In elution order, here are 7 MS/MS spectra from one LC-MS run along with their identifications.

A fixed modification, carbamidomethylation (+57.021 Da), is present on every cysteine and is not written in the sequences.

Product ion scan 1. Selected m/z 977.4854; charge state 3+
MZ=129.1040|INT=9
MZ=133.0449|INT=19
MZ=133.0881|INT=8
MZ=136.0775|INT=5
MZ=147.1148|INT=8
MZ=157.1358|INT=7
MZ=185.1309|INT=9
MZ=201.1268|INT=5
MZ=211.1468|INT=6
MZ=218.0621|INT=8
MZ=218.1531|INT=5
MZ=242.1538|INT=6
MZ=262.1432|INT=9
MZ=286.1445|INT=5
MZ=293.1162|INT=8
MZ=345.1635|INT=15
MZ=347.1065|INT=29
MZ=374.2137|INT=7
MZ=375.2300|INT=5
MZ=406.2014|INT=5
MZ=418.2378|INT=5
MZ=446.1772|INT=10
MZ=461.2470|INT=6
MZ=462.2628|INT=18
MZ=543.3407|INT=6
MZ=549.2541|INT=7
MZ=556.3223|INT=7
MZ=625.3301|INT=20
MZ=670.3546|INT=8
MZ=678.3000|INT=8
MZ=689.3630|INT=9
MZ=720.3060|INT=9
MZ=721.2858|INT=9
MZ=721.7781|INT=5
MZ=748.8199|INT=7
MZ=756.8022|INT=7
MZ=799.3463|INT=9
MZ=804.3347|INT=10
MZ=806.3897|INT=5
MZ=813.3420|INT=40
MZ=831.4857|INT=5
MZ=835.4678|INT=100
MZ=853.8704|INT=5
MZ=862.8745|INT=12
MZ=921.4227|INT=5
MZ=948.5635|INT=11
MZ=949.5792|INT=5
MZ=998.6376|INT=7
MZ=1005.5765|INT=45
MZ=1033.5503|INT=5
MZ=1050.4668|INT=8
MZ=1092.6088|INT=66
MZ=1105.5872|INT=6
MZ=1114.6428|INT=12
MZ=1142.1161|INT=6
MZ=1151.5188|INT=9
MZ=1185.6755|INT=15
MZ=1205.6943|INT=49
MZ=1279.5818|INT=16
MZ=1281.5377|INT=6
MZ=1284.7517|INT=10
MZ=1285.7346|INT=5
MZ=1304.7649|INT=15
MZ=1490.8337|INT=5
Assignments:
- 129.1040: y1-H2O
- 133.0449: imm C(cam)
- 136.0775: imm Y
- 147.1148: y1
- 157.1358: a2
- 185.1309: b2
- 201.1268: internal LS
- 211.1468: internal IP
- 218.0621: internal CG
- 262.1432: y2
- 286.1445: internal GEV
- 345.1635: b3
- 347.1065: internal CGE
- 374.2137: internal PIY
- 375.2300: y3
- 418.2378: y7 2+
- 446.1772: internal CGEV
- 461.2470: internal PIYS
- 462.2628: y4
- 549.2541: b5
- 625.3301: y5
- 678.3000: b6
- 689.3630: internal PIYSID
- 720.3060: b12 2+
- 748.8199: b13 2+
- 804.3347: b14-H2O 2+
- 806.3897: b7
- 813.3420: b14 2+
- 835.4678: y7
- 853.8704: b15-H2O 2+
- 862.8745: b15 2+
- 921.4227: b8
- 1005.5765: y9
- 1050.4668: b9
- 1092.6088: y10
- 1151.5188: b10
- 1205.6943: y11
- 1279.5818: b11
- 1304.7649: y12
- 1490.8337: y14
Candidates:
1) IACGFEKDETQCGEVLSGIPIYSIDK as its M+1 isotope - 0.99

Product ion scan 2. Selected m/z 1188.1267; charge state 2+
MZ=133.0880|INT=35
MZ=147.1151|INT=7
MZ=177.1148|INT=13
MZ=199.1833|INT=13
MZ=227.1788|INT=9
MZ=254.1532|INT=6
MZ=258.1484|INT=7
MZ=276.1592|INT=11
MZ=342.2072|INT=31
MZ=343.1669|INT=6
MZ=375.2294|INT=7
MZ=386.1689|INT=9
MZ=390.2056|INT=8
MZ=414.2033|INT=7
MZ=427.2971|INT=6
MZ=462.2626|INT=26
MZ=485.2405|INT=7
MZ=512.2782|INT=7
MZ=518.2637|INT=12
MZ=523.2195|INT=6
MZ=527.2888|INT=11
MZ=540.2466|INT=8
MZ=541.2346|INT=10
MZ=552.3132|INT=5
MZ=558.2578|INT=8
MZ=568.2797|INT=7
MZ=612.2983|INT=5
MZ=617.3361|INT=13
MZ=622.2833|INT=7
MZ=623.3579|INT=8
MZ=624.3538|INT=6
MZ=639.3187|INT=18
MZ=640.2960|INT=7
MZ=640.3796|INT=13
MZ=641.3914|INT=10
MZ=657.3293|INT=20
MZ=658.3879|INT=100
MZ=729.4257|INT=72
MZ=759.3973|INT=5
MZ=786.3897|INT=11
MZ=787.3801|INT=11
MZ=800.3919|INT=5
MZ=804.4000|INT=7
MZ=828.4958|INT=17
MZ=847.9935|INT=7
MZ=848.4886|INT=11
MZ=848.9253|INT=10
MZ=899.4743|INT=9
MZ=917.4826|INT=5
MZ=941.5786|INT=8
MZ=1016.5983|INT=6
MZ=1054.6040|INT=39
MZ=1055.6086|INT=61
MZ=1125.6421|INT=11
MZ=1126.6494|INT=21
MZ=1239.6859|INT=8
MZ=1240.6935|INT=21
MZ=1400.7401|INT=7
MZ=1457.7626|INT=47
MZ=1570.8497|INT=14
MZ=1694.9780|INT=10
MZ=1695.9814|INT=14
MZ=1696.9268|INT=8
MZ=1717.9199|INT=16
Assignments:
- 147.1151: y1
- 254.1532: b3-H2O
- 258.1484: y2-H2O
- 276.1592: y2
- 375.2294: y3
- 462.2626: y4
- 512.2782: internal PVSVE
- 540.2466: b6-H2O
- 541.2346: b6-NH3
- 558.2578: b6
- 639.3187: b7-H2O
- 640.2960: b7-NH3
- 640.3796: y6-H2O
- 657.3293: b7
- 658.3879: y6
- 729.4257: y7
- 786.3897: b8-H2O
- 787.3801: b8-NH3
- 804.4000: b8
- 828.4958: y8
- 899.4743: b9-H2O
- 917.4826: b9
- 941.5786: y9
- 1400.7401: y13
- 1457.7626: y14
- 1570.8497: y15
- 1717.9199: y16
Candidates:
1) ATVGDNVFIGCNANLVAPVSVEK as its M+1 isotope - 0.99

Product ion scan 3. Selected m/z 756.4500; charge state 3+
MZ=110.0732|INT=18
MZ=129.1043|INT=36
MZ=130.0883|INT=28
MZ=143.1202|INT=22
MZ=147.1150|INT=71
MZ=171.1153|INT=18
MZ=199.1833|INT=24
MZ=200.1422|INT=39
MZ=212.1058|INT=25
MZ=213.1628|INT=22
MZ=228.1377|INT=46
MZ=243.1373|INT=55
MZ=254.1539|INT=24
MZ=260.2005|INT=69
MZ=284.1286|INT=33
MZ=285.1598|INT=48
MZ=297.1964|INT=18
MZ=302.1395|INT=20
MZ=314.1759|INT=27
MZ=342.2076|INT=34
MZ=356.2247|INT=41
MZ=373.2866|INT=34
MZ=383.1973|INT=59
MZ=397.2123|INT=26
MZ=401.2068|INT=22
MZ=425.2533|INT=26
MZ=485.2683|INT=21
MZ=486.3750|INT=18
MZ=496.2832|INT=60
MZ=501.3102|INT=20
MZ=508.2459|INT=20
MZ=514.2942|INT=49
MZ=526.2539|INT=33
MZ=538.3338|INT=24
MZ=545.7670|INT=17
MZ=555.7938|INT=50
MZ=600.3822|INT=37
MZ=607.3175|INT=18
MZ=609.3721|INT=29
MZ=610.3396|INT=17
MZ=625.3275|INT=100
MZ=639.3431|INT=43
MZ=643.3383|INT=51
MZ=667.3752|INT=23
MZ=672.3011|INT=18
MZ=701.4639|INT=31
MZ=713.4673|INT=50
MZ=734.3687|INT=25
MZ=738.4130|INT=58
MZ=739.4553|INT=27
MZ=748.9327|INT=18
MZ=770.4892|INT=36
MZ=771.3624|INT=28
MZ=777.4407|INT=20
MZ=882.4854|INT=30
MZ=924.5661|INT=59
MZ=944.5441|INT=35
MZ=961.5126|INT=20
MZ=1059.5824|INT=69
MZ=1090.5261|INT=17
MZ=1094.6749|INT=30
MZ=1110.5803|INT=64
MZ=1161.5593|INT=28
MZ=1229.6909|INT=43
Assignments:
- 129.1043: y1-H2O
- 130.0883: y1-NH3
- 147.1150: y1
- 200.1422: b2
- 212.1058: internal GPG
- 228.1377: internal GLG
- 260.2005: y2
- 373.2866: y3
- 486.3750: y4
- 501.3102: b5
- 600.3822: b6
- 701.4639: y6
- 713.4673: b7
- 748.9327: y14 2+
- 770.4892: b8
- 777.4407: y15 2+
- 924.5661: b10
- 1059.5824: y9
- 1094.6749: b12
- 1229.6909: y11
Candidates:
1) KATTVVIGPGLGLDDQSQLILK as its M+1 isotope - 0.99

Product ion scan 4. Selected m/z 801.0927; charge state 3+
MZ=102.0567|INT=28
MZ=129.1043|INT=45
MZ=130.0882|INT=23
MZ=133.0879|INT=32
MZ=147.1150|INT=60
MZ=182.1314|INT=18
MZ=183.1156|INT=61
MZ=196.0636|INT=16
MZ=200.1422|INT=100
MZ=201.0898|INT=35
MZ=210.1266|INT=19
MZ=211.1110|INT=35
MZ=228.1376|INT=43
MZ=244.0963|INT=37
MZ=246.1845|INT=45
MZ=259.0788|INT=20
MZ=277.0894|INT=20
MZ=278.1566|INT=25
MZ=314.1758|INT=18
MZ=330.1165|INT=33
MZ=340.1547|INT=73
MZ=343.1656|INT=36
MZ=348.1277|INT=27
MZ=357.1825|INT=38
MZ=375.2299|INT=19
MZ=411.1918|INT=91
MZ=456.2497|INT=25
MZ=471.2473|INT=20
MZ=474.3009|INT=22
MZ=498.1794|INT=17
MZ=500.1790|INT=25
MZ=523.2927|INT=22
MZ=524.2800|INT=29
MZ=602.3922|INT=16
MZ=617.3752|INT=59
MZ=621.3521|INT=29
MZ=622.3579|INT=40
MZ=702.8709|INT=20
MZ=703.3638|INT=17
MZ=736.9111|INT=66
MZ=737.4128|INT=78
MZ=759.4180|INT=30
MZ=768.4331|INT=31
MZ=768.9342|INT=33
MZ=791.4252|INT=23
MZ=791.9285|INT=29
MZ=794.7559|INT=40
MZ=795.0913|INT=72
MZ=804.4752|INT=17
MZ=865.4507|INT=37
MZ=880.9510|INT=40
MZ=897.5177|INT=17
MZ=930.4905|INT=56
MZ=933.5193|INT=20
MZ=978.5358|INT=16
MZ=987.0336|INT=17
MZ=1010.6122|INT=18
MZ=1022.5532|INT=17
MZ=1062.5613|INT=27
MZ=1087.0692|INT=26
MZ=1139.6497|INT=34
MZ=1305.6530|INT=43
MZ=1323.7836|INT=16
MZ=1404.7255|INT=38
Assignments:
- 102.0567: imm E
- 129.1043: y1-H2O
- 130.0882: y1-NH3
- 147.1150: y1
- 200.1422: a2
- 201.0898: internal EA
- 210.1266: b2-H2O
- 211.1110: b2-NH3
- 228.1376: b2
- 244.0963: internal NE
- 246.1845: y2
- 314.1758: internal EAI
- 340.1547: b3-NH3
- 343.1656: internal VNE
- 357.1825: b3
- 375.2299: y3
- 411.1918: b4-NH3
- 456.2497: internal IVNE
- 474.3009: y4
- 523.2927: b5-H2O
- 524.2800: b5-NH3
- 602.3922: y5
- 622.3579: b6-H2O
- 702.8709: y12 2+
- 794.7559: precursor-H2O 3+
- 795.0913: precursor-NH3 3+
- 804.4752: y7
- 865.4507: b8-H2O
- 880.9510: y15 2+
- 930.4905: y16 2+
- 933.5193: y8
- 978.5358: b9-H2O
- 987.0336: y17 2+
- 1022.5532: y18 2+
- 1062.5613: y9
- 1087.0692: y19 2+
- 1305.6530: y11
- 1404.7255: y12
Candidates:
1) QVEAIVNEIVDQEEMAKVEVK as its M+1 isotope - 0.99

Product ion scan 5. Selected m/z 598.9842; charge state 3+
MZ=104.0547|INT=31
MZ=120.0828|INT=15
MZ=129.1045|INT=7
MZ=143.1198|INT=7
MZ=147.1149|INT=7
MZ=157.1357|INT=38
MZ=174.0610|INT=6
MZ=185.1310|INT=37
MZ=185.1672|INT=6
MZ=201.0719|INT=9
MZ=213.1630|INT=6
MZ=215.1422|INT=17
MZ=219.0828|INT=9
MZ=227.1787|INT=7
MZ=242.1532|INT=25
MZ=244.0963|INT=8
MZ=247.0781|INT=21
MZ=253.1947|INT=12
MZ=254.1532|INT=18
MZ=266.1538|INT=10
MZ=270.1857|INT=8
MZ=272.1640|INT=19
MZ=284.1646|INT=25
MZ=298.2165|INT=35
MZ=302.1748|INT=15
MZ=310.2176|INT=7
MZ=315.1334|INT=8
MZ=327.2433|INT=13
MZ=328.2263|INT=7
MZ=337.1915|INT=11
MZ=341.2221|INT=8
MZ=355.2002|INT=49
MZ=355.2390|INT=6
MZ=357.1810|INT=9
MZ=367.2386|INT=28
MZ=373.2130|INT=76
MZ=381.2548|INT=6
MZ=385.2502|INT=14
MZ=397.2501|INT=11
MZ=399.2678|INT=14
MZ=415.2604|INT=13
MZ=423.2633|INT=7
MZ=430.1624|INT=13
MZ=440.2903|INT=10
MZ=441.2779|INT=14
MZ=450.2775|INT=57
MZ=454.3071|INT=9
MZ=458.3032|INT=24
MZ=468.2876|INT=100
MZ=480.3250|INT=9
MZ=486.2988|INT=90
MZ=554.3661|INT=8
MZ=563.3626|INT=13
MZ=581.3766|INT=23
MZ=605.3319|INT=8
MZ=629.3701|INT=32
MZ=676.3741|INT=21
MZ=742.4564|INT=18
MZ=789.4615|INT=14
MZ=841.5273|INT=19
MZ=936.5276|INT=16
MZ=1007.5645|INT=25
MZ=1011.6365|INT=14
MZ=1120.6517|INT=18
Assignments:
- 104.0547: imm M
- 120.0828: imm F
- 129.1045: y1-H2O
- 147.1149: y1
- 219.0828: a2
- 247.0781: b2
- 605.3319: y5
- 676.3741: y6
- 789.4615: y7
- 936.5276: y8
- 1007.5645: y9
- 1120.6517: y10
Candidates:
1) MDANEIIAFIANSEKK as its M+1 isotope - 0.90

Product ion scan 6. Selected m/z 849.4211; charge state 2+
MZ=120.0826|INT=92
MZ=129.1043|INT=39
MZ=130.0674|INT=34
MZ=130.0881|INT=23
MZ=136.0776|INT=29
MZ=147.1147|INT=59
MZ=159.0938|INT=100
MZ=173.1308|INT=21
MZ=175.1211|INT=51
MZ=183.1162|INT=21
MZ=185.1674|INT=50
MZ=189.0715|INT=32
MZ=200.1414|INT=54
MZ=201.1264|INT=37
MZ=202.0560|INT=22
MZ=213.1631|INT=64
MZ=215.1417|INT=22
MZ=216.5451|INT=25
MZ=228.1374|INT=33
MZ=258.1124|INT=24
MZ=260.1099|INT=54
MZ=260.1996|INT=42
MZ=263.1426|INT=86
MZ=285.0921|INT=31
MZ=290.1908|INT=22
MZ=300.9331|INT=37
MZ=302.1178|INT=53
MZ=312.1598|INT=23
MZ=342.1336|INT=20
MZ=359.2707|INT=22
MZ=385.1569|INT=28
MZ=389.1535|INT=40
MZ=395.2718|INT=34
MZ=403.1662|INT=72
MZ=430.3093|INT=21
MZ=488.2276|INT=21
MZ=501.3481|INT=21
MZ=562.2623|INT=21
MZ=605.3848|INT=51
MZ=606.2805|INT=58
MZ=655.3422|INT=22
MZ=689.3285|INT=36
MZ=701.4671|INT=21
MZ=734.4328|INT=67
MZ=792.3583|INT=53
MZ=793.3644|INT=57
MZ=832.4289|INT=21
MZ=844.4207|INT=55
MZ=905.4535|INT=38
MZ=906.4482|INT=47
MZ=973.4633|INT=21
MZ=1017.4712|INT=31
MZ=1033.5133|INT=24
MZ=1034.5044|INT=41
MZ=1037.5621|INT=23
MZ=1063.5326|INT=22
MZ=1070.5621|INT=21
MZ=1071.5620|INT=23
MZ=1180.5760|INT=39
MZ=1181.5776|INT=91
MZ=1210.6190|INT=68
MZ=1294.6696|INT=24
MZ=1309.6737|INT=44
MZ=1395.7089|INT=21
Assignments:
- 120.0826: imm F
- 129.1043: y1-H2O
- 130.0881: y1-NH3
- 147.1147: y1
- 159.0938: imm W
- 302.1178: b2
- 385.1569: b3-H2O
- 403.1662: b3
- 606.2805: y5
- 792.3583: y6
- 793.3644: y6 13C
- 905.4535: y7
- 1033.5133: y8
- 1180.5760: y9
- 1181.5776: y9 13C
Candidates:
1) WDTLFQLWSNEEK as its M+2 isotope - 0.99

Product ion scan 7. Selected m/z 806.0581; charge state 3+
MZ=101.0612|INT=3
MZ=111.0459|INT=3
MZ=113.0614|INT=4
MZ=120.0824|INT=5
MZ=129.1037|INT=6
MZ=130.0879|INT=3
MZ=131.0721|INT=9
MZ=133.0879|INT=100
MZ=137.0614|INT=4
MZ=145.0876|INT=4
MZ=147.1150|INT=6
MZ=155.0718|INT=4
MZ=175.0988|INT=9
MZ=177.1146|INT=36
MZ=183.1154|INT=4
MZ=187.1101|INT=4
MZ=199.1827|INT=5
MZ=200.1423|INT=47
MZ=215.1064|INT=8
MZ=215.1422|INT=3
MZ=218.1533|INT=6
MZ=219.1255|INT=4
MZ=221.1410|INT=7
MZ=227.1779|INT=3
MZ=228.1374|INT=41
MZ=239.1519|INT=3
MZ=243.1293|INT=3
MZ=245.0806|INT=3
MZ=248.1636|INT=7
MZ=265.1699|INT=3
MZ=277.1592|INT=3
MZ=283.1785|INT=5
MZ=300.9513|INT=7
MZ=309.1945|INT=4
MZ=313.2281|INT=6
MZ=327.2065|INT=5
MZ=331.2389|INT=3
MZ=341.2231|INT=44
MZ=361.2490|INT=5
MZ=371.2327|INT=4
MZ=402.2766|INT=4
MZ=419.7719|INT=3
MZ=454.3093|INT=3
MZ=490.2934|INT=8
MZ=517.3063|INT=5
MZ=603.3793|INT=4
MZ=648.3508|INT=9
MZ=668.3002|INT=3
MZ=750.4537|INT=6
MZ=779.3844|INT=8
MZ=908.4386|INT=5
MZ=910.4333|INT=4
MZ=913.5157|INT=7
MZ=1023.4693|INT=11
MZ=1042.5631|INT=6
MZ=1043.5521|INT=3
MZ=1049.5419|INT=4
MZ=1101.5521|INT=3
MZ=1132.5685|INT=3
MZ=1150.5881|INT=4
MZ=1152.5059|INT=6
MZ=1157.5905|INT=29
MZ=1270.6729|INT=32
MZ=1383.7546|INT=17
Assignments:
- 120.0824: imm F
- 129.1037: y1-H2O
- 130.0879: y1-NH3
- 147.1150: y1
- 187.1101: a2
- 200.1423: y2-H2O
- 215.1064: b2
- 218.1533: y2
- 313.2281: y3-H2O
- 331.2389: y3
- 402.2766: y4
- 517.3063: y5
- 648.3508: y6
- 779.3844: y7
- 908.4386: y8
- 1023.4693: y9
- 1049.5419: b9
- 1132.5685: b10-H2O
- 1150.5881: b10
- 1152.5059: y10
Candidates:
1) VDTSLEKFETLEDEMMDALAK as its M+1 isotope - 0.90

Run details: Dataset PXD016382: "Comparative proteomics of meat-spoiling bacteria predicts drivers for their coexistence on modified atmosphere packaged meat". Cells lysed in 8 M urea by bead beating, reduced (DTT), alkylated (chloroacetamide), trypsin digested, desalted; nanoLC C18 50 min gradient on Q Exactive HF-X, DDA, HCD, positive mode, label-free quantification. Recorded for this sample: material: bacterial cells; medium: meat simulation medium; time: exponential growth phase. The proteins were cleaved with trypsin. Acquisition details: instrument Q Exactive HF-X, fragmentation HCD.